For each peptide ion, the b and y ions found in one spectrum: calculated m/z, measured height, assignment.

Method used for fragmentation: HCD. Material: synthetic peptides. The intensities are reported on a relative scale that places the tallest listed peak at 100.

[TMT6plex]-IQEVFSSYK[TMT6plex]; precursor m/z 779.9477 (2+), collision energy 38
343.254		81 b1+;
376.276		62 y1+;
471.313		50 b2+;
539.339		34 y2+;
600.355		100 b3+;
626.371		39 y3+;
699.424		60 b4+;
713.403		51 y4+;
846.492		33 b5+;
860.472		65 y5+;
933.524		23 b6+;
959.540		31 y6+;
1020.556		11 b7+;
1088.583		19 y7+;
1183.620		5 b8+;
1216.641		34 y8+

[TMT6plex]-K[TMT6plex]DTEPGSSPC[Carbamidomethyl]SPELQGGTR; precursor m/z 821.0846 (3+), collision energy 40
175.119		21 y1+;
276.167		3 y2+;
294.218		6 b1++;
333.188		4 y3+;
351.731		95 b2++;
390.210		23 y4+;
402.255		19 b3++;
429.227		6 y8++;
466.776		71 b4++;
515.303		22 b5++;
518.268		19 y5+;
543.813		36 b6++;
587.329		33 b7++;
587.428		13 b1+;
601.285		5 y11++;
630.845		26 b8++;
631.352		61 y6+;
679.372		1 b9++;
702.455		33 b2+;
759.387		6 b10++;
760.395		16 y7+;
765.354		2 y15++;
802.903		6 b11++;
857.448		100 y8+;
915.951		4 b13++;
932.545		57 b4+;
944.480		59 y9+;
1029.598		2 b5+;
1086.620		10 b6+;
1104.510		44 y10+;
1144.068		3 b18++;
1173.652		9 b7+;
1201.563		86 y11+;
1260.684		9 b8+;
1288.595		16 y12+;
1375.627		9 y13+;
1432.649		10 y14+;
1529.701		27 y15+;
1658.744		2 y16+;
1759.792		4 y17+;
1874.818		1 y18+

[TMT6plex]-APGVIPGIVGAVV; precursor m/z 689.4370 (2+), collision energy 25
217.155		8 y2+;
345.213		3 y4+;
444.282		4 y5+;
554.350		5 b4+;
667.434		100 b5+;
711.440		11 y8+;
821.508		10 b7+;
934.592		18 b8+;
1033.661		9 b9+;
1090.682		3 b10+;
1161.719		8 b11+

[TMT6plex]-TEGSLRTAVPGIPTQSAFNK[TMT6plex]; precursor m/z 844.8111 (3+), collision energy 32
331.218		7 b1+;
376.276		25 y1+;
437.253		7 b6++;
460.260		11 b2+;
462.261		3 y6++;
487.777		2 b7++;
490.319		36 y2+;
523.296		9 b8++;
561.311		69 y8++;
572.830		33 b9++;
604.314		4 b4+;
621.356		3 b10++;
637.387		40 y3+;
649.867		35 b11++;
694.890		33 y11++;
706.409		100 b12++;
708.424		29 y4+;
744.425		3 y12++;
754.935		12 b13++;
795.456		43 y5+;
805.459		14 b14++;
830.467		23 y14++;
869.488		24 b15++;
913.004		19 b16++;
923.515		11 y6+;
948.523		11 b17++;
965.060		2 y16++;
1008.576		4 y17++;
1022.057		5 b18++;
1024.562		11 y7+;
1037.086		11 y18++;
1079.079		6 b19++;
1101.608		5 y19++;
1121.615		57 y8+;
1144.652		20 b9+;
1298.727		6 b11+;
1388.774		11 y11+;
1411.811		26 b12+

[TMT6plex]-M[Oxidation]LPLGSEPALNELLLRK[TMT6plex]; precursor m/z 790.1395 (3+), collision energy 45
266.692		2 y2++;
323.234		3 y3++;
376.276		92 y1+;
377.206		92 b1+;
379.776		6 y4++;
436.318		25 y5++;
490.290		37 b2+;
500.839		4 y6++;
532.377		13 y2+;
557.861		6 y7++;
614.403		9 y8++;
645.461		12 y3+;
649.922		5 y9++;
698.448		80 y10++;
700.427		8 b4+;
757.448		17 b5+;
758.545		15 y4+;
762.969		9 y11++;
806.485		7 y12++;
834.996		20 y13++;
844.480		7 b6+;
871.629		28 y5+;
891.538		17 y14++;
940.064		21 y15++;
973.523		21 b7+;
996.606		2 y16++;
1000.672		18 y6+;
1114.715		42 y7+;
1227.799		24 y8+;
1254.697		5 b10+;
1298.836		21 y9+;
1395.889		100 y10+;
1524.931		7 y11+;
1611.963		8 y12+;
1668.985		20 y13+;
1782.069		6 y14+;
1879.121		5 y15+;
1993.135		3 b16+

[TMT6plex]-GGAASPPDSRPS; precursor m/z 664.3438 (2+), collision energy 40
203.103		27 y2+;
287.192		6 b1+;
344.213		7 b2+;
359.204		8 y3+;
415.250		17 b3+;
446.236		100 y4+;
486.287		31 b4+;
561.263		1 y5+;
563.296		13 b10++;
573.319		53 b5+;
611.823		2 b11++;
658.315		2 y6+;
670.372		1 b6+;
755.368		9 y7+;
842.400		3 y8+;
882.452		24 b8+;
913.437		3 y9+;
969.484		2 b9+;
984.474		1 y10+;
1041.496		2 y11+

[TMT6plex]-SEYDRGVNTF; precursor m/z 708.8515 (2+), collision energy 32
166.086		13 y1+;
267.134		29 y2+;
317.202		22 b1+;
381.177		6 y3+;
440.722		47 b5++;
446.245		42 b2+;
469.232		12 b6++;
518.767		12 b7++;
537.267		1 y5+;
575.788		54 b8++;
609.308		20 b3+;
626.312		57 b9++;
693.368		100 y6+;
724.335		89 b4+;
808.395		6 y7+;
971.458		24 y8+;
1100.501		18 y9+